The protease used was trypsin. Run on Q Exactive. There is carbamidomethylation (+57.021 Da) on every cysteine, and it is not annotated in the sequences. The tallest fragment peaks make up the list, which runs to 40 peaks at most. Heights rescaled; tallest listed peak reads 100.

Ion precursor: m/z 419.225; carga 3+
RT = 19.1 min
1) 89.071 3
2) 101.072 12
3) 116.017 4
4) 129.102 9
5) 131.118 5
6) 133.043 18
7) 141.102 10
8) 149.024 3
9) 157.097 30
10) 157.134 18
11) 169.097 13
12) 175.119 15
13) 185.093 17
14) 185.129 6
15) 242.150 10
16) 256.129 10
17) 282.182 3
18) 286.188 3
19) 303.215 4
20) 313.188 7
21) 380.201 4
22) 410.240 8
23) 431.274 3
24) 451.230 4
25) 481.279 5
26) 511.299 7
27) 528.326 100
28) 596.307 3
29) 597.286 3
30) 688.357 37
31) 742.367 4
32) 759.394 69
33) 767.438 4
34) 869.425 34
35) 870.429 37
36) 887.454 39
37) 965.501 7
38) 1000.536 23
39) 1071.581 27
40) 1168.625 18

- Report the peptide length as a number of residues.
  Length: 11 residues.

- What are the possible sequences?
  SPALQACPQKR
How sure: 99%

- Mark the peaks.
  101.072 → Q immonium
133.043 → C(cam) immonium
141.102 → PA-CO internal
157.097 → a2
157.134 → AL-CO internal
169.097 → PA internal
175.119 → y1
185.093 → b2
185.129 → AL internal
242.150 → LQ internal
256.129 → b3
282.182 → PAL internal
286.188 → y2-NH3
303.215 → y2
313.188 → ALQ internal
380.201 → y6 2+
410.240 → PALQ internal
431.274 → y3
481.279 → PALQA internal
511.299 → y4-NH3
528.326 → y4
688.357 → y5
742.367 → y6-NH3
759.394 → y6
870.429 → y7-NH3
887.454 → y7
1000.536 → y8
1071.581 → y9
1168.625 → y10

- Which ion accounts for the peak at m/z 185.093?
  m/z 185.093 = b2; the first 2 residues (SP), charge 1+.

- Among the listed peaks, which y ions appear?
  y1, y2, y3, y4, y5, y6, y7, y8, y9 and y10.

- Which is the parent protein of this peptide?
  Small ribosomal subunit protein uS12 (rpsL, A0AAE6ISP4, Treponema phagedenis), residues 21 to 31.